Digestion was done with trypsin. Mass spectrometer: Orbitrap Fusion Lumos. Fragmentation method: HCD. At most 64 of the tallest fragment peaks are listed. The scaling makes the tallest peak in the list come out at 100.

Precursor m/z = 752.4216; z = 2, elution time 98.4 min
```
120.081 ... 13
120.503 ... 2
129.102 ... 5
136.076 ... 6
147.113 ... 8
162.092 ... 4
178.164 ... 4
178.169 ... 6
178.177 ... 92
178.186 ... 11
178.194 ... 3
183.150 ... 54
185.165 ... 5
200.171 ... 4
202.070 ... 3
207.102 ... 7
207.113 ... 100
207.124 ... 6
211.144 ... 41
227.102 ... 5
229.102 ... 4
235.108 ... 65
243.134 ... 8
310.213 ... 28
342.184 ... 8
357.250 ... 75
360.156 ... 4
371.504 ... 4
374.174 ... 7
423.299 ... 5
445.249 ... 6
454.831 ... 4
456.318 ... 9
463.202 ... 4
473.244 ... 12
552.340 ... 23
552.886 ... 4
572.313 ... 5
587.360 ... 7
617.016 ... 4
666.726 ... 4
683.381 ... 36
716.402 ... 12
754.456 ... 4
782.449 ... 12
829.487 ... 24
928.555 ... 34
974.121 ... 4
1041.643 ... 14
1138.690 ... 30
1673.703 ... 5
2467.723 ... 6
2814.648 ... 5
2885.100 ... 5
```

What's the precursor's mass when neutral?
1502.829 Da [(m/z − 1.00728) × 2].

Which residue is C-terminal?
Lysine, K.

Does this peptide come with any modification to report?
No, none to report.

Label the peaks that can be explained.
| m/z | ion |
|---|---|
| 207.113 | a2 |
| 357.250 | y3 |
| 235.108 | b2 |
| 183.150 | internal PI-CO |
| 211.144 | internal PI |
| 683.381 | internal PIVLEM |
| 928.555 | y8 |
| 1138.690 | y10 |
| 310.213 | internal PIV |
| 829.487 | y7 |
| 552.340 | internal PIVLE |
| 1041.643 | y9 |
| 120.081 | imm(F) |
| 716.402 | y6 |
| 473.244 | internal VLEM |
| 456.318 | y4 |
| 147.113 | y1 |
| 243.134 | internal LE |
| 342.184 | internal MPI |
| 587.360 | y5 |
| 374.174 | internal LEM |
| 423.299 | internal PIVL |
| 129.102 | y1-H2O |
| 463.202 | b4 |
| 229.102 | internal MP |

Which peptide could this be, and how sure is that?
SFMPIVLEMVPLK (firm)

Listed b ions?
b2 and b4.

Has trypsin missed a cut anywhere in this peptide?
None.

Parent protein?
Cytochrome c oxidase subunit 2 (Mtco2, P00405, Mus musculus), residues 205 to 217; it is shared, with other genes numbering 1.

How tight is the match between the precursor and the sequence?
Error in ppm: +3.0 (calculated m/z 752.4193).